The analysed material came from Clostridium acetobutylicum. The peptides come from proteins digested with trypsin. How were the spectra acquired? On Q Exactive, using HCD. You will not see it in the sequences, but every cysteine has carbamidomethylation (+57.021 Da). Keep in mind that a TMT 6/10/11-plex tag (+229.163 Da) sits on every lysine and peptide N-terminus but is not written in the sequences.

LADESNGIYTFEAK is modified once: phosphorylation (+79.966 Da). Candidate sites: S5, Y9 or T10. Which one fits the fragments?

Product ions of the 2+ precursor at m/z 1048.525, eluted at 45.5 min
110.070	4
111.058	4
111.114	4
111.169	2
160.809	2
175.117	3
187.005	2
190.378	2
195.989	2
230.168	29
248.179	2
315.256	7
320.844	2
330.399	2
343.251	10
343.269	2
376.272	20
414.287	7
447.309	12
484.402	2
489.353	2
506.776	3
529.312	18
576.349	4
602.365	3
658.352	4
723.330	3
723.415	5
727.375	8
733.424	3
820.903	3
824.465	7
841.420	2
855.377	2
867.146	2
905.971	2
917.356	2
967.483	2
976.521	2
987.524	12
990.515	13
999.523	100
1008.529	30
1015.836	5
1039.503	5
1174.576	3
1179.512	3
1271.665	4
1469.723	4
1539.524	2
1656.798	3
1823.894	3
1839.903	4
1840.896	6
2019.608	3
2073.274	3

A fit to y6 at 987.524 and y9 at 1271.665 is obtained with S5 and not with Y9. What is seen for y5 at 824.465, y6 at 987.524 and y9 at 1271.665 fits S5 and does not fit T10. So it is S5: LADES[Phospho]NGIYTFEAK.

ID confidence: near certain, 99%
Identified fragments: 376.272 -> y1 | 447.309 -> y2 | 576.349 -> y3 | 723.415 -> y4 | 824.465 -> y5 | 987.524 -> y6 | 1271.665 -> y9 | 343.251 -> b1 | 414.287 -> b2 | 529.312 -> b3 | 658.352 -> b4 | 1469.723 -> y11-H3PO4 | 727.375 -> b5-H3PO4 | 841.420 -> b6-H3PO4 | 1174.576 -> b9-H3PO4 | 315.256 -> a1 | 999.523 -> parent-H3PO4 2+ | 1039.503 -> parent-H2O 2+ | 230.168 -> whole tag